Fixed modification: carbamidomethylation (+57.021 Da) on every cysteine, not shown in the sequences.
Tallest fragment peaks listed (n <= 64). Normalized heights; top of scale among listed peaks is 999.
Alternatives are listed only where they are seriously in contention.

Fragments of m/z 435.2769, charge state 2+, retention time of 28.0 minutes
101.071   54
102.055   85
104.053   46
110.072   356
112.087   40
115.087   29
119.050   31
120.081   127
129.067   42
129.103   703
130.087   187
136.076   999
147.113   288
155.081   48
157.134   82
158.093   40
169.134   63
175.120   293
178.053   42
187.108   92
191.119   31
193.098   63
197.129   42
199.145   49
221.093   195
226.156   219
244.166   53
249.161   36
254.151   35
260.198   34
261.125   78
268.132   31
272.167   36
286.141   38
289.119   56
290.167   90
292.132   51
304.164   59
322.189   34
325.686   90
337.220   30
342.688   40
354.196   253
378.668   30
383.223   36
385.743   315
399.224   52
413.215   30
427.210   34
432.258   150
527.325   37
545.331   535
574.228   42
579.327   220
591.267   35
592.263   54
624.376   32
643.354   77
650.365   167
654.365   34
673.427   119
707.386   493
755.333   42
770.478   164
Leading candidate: VPKADIVK, 95%
Mods: none
Molecular formula: C40H72N10O11
Share of listed intensity explained: 32%
Bonds covered: 5 of 7
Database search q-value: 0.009
From protein: Uncharacterized protein (A0A8R1WGQ0)
Organism: Bombyx mori
Ions assigned: 129.103 = y(1)-H2O | 130.087 = y(1)-NH3 | 147.113 = y(1) | 169.134 = a(2) | 197.129 = b(2) | 337.220 = y(6)++ | 385.743 = y(7)++ | 399.224 = int ADIV | 527.325 = y(5)-H2O | 545.331 = y(5) | 624.376 = b(6) | 673.427 = y(6) | 770.478 = y(7)
Probably co-isolated: YGAFKER/2 at m/z 435.73, with 175.120 = y(1) | 221.093 = b(2) | 292.132 = b(3) | 304.164 = y(2) | 432.258 = y(3) | 579.327 = y(4) | 650.365 = y(5) | 707.386 = y(6)

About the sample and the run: Biological source: Bombyx mori. Recorded for this sample: material: whole animal; time: pupa, day 3 post-pupation; stage: pupa. Protein digestion was performed with trypsin. Mass spectrometer Orbitrap Exploris 480, fragmentation HCD.